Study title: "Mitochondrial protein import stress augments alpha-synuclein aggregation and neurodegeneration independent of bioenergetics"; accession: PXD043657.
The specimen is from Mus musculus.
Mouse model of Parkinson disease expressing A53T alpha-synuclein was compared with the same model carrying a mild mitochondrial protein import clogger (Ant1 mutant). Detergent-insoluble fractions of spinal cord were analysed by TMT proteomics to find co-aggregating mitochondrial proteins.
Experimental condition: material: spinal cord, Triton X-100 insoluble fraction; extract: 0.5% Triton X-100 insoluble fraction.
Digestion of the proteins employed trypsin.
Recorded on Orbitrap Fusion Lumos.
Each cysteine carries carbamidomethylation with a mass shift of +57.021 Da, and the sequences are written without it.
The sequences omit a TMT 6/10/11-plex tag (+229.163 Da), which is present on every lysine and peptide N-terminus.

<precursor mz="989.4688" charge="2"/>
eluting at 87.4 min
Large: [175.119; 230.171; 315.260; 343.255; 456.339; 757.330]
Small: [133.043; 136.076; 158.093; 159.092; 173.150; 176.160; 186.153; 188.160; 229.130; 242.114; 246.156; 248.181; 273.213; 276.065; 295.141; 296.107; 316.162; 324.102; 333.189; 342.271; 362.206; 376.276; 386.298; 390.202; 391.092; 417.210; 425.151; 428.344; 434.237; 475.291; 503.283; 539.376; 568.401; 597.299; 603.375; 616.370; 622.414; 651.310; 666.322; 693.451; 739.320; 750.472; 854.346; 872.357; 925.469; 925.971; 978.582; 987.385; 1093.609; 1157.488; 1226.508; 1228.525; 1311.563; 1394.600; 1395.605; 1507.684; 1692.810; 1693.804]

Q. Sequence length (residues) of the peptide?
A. 15 residues.

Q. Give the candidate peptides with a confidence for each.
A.
1) LLM(+15.99)M(+15.99)AGIDDCYTSAR - high, 99%

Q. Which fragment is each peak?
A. 133.04 immonium C(cam) | 136.08 immonium Y | 158.09 y1-NH3+ | 175.12 y1+ | 229.13 y2-NH3+ | 230.17 whole tag | 246.16 y2+ | 276.07 internal DC | 296.11 internal CY-CO | 315.26 a1+ | 316.16 y3-NH3+ | 324.10 internal CY | 333.19 y3+ | 343.26 b1+ | 391.09 internal DDC | 417.21 y4-NH3+ | 425.15 internal CYT | 428.34 a2+ | 434.24 y4+ | 456.34 b2+ | 539.38 b3-CH4SO+ | 597.30 y5+ | 603.38 b3+ | 739.32 y6-H2O+ | 757.33 y6+ | 854.35 y7-H2O+ | 872.36 y7+ | 987.39 y8+ | 1157.49 y10+ | 1228.53 y11+ | 1311.56 y12-CH4SO+

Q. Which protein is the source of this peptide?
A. Small ribosomal subunit protein uS5 (Rps2, P25444), residues 213 to 227; the same sequence is also encoded elsewhere (other genes: 1).